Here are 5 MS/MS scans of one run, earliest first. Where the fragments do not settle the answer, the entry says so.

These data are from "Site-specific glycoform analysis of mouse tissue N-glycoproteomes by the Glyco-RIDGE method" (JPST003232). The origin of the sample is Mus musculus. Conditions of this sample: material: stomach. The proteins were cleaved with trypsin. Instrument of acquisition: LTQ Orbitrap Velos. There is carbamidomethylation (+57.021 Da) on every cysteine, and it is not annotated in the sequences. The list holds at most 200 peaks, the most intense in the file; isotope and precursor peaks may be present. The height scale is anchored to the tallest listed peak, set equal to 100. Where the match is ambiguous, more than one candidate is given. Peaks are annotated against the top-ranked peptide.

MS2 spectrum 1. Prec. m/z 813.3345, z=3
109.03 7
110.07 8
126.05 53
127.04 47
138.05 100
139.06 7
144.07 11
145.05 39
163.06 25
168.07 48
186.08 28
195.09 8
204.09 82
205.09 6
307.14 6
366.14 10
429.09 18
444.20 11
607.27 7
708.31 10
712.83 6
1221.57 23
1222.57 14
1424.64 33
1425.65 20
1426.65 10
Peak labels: 307.14 y2 | 444.20 y3 | 607.27 y4 | 708.31 y5 | 138.05 HexNAc fragment | 144.07 HexNAc fragment | 168.07 HexNAc-2H2O | 186.08 HexNAc-H2O | 204.09 HexNAc | 366.14 HexHexNAc | 712.83 Y1^2+ | 1221.57 Y0 | 1424.64 Y1 | 110.07 immonium H | 139.06 HexNAc fragment M+1 | 205.09 HexNAc M+1 | 1222.57 Y0 M+1 | 1425.65 Y1 M+1 | 1426.65 Y1 M+2
Plausible peptides:
* ASQN[Glycan:HexNAc2Hex5]ITYHCK | probable
Chemical formula: C97H156N18O52S

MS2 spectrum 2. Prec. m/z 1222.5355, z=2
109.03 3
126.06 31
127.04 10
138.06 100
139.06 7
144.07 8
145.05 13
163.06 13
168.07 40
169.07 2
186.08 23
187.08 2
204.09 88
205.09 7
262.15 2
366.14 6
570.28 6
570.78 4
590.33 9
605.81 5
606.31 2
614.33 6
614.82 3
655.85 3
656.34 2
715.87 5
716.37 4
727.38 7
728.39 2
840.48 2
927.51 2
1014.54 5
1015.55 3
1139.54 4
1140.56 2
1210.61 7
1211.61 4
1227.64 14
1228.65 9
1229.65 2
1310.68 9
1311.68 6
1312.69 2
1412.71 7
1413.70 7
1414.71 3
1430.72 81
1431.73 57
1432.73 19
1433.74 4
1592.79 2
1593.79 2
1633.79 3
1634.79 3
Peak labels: 262.15 y2 | 590.33 y5 | 727.38 y6 | 840.48 y7 | 927.51 y8 | 1014.54 y9 | 138.06 HexNAc fragment | 144.07 HexNAc fragment | 168.07 HexNAc-2H2O | 186.08 HexNAc-H2O | 204.09 HexNAc | 366.14 HexHexNAc | 614.33 Y0^2+ | 715.87 Y1^2+ | 1227.64 Y0 | 1430.72 Y1 | 1633.79 Y2 | 139.06 HexNAc fragment M+1 | 169.07 HexNAc-2H2O M+1 | 187.08 HexNAc-H2O M+1 | 205.09 HexNAc M+1 | 614.82 Y0^2+ M+1 | 716.37 Y1^2+ M+1 | 728.39 y6 M+1 | 1015.55 y9 M+1 | 1228.65 Y0 M+1 | 1229.65 Y0 M+2 | 1431.73 Y1 M+1 | 1432.73 Y1 M+2 | 1433.74 Y1 M+3 | 1634.79 Y2 M+1
Plausible peptides:
* VN[Glycan:HexNAc2Hex5]SSLHSQISR | probable
Chemical formula: C96H162N20O53

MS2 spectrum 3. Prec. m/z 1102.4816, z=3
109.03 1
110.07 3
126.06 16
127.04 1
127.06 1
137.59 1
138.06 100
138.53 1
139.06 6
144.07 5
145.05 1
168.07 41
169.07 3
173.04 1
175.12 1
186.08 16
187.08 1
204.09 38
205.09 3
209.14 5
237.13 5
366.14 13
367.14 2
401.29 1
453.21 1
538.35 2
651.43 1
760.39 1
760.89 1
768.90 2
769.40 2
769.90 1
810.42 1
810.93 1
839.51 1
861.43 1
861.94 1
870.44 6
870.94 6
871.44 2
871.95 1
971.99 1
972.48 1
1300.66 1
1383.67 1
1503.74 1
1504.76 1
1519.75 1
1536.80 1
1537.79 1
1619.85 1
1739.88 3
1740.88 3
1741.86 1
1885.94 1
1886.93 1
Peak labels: none
Plausible peptides: unknown

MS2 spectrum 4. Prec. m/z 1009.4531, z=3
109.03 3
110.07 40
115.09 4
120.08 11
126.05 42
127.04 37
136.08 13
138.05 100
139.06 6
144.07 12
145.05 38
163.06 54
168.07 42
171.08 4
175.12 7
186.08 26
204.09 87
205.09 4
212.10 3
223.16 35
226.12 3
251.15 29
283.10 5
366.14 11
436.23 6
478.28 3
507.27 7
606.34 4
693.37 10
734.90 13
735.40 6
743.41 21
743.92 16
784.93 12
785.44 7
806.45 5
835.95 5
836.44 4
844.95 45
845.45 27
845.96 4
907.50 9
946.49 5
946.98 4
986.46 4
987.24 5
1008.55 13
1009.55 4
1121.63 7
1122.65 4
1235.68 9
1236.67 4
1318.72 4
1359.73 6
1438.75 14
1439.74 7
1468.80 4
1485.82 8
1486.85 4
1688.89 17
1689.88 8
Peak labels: 175.12 y1 | 436.23 y4 | 507.27 y5 | 606.34 y6 | 693.37 y7 | 806.45 y8 | 907.50 y9 | 1121.63 y11 | 1235.68 y12 | 251.15 b2 | 478.28 b4 | 223.16 a2 | 138.05 HexNAc fragment | 144.07 HexNAc fragment | 168.07 HexNAc-2H2O | 186.08 HexNAc-H2O | 204.09 HexNAc | 366.14 HexHexNAc | 743.41 Y0^2+ | 844.95 Y1^2+ | 946.49 Y2^2+ | 1485.82 Y0 | 1688.89 Y1 | 110.07 immonium H | 120.08 immonium F | 139.06 HexNAc fragment M+1 | 205.09 HexNAc M+1 | 743.92 Y0^2+ M+1 | 845.45 Y1^2+ M+1 | 845.96 Y1^2+ M+2 | 1122.65 y11 M+1 | 1236.67 y12 M+1
Plausible peptides:
* HIN[Glycan:HexNAc2Hex7]LTTLSVAGGFR | probable
Chemical formula: C124H204N22O64

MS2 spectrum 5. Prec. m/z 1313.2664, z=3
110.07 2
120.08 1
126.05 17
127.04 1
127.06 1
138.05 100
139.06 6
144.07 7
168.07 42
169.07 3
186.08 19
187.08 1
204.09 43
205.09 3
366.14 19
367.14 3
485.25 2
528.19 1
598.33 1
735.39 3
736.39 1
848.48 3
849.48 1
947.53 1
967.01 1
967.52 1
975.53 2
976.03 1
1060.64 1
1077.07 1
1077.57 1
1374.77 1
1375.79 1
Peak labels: 485.25 y4 | 735.39 y6 | 848.48 y7 | 947.53 y8 | 1374.77 y12 | 138.05 HexNAc fragment | 144.07 HexNAc fragment | 168.07 HexNAc-2H2O | 186.08 HexNAc-H2O | 204.09 HexNAc | 366.14 HexHexNAc | 975.53 Y0^2+ | 1077.07 Y1^2+ | 110.07 immonium H | 120.08 immonium F | 139.06 HexNAc fragment M+1 | 169.07 HexNAc-2H2O M+1 | 187.08 HexNAc-H2O M+1 | 205.09 HexNAc M+1 | 367.14 HexHexNAc M+1 | 736.39 y6 M+1 | 849.48 y7 M+1 | 976.03 Y0^2+ M+1 | 1077.57 Y1^2+ M+1
Plausible peptides:
* NSFN[Glycan:HexNAc5Hex6]ISNLLVLHLSHNK | probable
Chemical formula: C163H265N31O80